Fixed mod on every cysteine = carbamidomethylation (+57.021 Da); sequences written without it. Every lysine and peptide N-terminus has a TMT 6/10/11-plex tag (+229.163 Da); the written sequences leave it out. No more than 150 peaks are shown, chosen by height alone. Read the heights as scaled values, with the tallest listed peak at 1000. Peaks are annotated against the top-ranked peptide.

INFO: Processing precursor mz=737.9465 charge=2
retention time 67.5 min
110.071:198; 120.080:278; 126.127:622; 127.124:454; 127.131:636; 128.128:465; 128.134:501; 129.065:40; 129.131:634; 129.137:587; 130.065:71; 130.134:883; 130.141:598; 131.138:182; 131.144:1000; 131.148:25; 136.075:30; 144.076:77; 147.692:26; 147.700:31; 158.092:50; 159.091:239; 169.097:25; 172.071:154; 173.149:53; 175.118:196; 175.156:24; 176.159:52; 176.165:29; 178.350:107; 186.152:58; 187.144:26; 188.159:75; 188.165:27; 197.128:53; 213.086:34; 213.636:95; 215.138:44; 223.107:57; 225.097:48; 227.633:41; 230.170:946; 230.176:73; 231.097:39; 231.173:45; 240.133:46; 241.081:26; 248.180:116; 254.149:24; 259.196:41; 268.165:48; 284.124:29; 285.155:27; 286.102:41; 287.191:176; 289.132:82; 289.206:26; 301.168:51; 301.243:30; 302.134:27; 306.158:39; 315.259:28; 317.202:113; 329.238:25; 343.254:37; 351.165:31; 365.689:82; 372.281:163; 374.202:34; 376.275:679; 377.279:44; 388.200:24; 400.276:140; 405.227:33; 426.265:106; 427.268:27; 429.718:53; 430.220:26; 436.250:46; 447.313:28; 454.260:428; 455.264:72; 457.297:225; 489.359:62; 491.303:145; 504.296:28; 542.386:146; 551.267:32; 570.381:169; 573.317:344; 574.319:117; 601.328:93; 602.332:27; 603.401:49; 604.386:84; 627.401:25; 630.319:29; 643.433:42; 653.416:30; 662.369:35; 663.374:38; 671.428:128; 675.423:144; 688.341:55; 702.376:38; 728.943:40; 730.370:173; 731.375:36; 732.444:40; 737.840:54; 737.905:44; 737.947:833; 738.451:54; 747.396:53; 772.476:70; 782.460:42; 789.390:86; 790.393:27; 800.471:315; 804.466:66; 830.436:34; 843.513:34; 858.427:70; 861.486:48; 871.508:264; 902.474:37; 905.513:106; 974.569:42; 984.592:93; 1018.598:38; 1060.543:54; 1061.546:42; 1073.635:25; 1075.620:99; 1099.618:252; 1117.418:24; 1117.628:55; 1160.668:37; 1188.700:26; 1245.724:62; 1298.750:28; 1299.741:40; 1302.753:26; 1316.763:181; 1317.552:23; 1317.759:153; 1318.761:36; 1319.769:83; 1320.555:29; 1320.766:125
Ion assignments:
376.275,y1
491.303,y2
604.386,y3
675.423,y4
804.466,y5
905.513,y6
1018.598,y7
1075.620,y8
1188.700,y9
287.191,b1
400.276,b2
457.297,b3
570.381,b4
671.428,b5
800.471,b6
871.508,b7
984.592,b8
1099.618,b9
653.416,b5-H2O
782.460,b6-H2O
259.196,a1
372.281,a2
542.386,a4
643.433,a5
772.476,a6
843.513,a7
728.943,parent-H2O²⁺
737.947,parent²⁺
284.124,int TEA-H2O
302.134,int TEA
230.170,intact tag
126.127,reporter ion
127.124,reporter ion
127.131,reporter ion
128.128,reporter ion
128.134,reporter ion
129.131,reporter ion
129.137,reporter ion
130.134,reporter ion
130.141,reporter ion
131.138,reporter ion
131.144,reporter ion
131.148,reporter ion
231.173,intact tag isotope
377.279,y1 isotope
738.451,parent²⁺ isotope
Assignment: GLGLTEAIDK
Reliability: confident, 99%
Precursor error: -1.6 ppm | Bond coverage: 9 of 9 | Neutral mass: 1473.878 Da | Termini: one end was not made by the enzyme | Stretches of unproven order: none

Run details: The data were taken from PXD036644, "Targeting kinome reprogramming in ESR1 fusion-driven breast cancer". The study's record names Homo sapiens and Mus musculus. The sample: material: patient-derived xenograft tumor; clinical group: ER-positive breast cancer; fraction: 04. Enzymatic digestion was performed using trypsin. Data were collected with HCD fragmentation on LTQ Orbitrap.